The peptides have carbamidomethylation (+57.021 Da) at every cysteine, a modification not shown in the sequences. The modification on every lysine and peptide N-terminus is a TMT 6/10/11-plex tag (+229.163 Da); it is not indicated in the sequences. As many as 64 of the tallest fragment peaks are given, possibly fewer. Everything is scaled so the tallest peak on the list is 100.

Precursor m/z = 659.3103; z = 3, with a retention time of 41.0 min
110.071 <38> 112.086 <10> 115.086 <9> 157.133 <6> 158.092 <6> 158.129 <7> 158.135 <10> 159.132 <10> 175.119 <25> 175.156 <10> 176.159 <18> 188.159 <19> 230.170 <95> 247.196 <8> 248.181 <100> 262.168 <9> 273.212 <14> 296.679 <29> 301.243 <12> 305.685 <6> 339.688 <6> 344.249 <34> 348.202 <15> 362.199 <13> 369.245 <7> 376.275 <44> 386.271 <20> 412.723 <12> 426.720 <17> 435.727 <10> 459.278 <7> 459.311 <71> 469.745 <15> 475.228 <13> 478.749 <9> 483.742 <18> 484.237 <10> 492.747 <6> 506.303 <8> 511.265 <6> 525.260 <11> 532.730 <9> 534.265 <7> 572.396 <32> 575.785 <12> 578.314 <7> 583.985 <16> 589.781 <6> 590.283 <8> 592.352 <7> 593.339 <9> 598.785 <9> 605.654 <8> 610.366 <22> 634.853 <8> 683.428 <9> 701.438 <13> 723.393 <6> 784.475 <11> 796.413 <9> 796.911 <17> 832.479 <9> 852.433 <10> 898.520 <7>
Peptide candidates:
- RHS(+79.97)MENM(+15.99)ELM(+15.99)K, 99%
Modifications: phosphorylation on S3, oxidation on M7 and oxidation on M10
Formula: C72[13C]8H137N20[15N]2O27PS3
Precursor mass error: -2.1 ppm
Share of listed intensity explained: 43%
Protein: G-protein-signaling modulator 2 (GPSM2, P81274)
Residues: 406-416
Neutral mass: 1974.909 Da
Peak identities: 110.071 [immonium H] | 112.086 [immonium R-NH3] | 230.170 [intact tag] | 262.168 [b2²⁺] | 296.679 [b3-H3PO4²⁺] | 362.199 [b4-H3PO4²⁺] | 376.275 [y1] | 386.271 [b1] | 426.720 [b5-H3PO4²⁺] | 459.311 [y2-CH4SO] | 483.742 [b6-H3PO4²⁺] | 506.303 [b2-NH3] | 532.730 [b6²⁺] | 572.396 [y3-CH4SO] | 592.352 [b3-H3PO4] | 701.438 [y4-CH4SO] | 723.393 [b4-H3PO4] | 852.433 [b5-H3PO4]

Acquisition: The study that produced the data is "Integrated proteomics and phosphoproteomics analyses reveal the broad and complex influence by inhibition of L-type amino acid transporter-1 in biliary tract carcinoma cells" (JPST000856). Organism: Homo sapiens. Experimental condition: strain: KKU-213; material: biliary tract cancer cells; extract: IMAC phosphopeptide enrichment. Protease: trypsin. MS instrument: Q Exactive.